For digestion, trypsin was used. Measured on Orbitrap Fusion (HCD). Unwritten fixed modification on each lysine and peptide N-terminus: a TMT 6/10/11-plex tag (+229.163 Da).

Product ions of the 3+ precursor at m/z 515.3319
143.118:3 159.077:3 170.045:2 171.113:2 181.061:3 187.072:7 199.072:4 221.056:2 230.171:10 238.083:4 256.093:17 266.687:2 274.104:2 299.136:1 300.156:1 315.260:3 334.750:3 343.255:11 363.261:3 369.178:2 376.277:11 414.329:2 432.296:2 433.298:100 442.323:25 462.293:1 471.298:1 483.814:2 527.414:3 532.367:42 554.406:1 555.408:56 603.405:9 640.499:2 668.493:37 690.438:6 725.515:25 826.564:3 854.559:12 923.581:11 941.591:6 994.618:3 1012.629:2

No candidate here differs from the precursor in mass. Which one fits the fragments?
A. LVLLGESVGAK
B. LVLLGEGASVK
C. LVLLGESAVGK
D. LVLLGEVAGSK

The peptide is LVLLGESAVGK (C).

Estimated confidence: almost certain
Interpreted peaks: y1 376.277, y2 433.298, y3 532.367, y3++ 266.687, y4 603.405, y5 690.438, b1 343.255, b2 442.323, b3 555.408, b4 668.493, b5 725.515, b6 854.559, b7 941.591, b8 1012.629, b7-H2O 923.581, b8-H2O 994.618, a1 315.260, a2 414.329, a3 527.414, a4 640.499, a6 826.564, internal LG-CO 143.118, internal SA 159.077, internal LG 171.113, internal GE 187.072, internal GES-H2O 256.093, internal GES 274.104, internal LGE 300.156, cleaved tag 230.171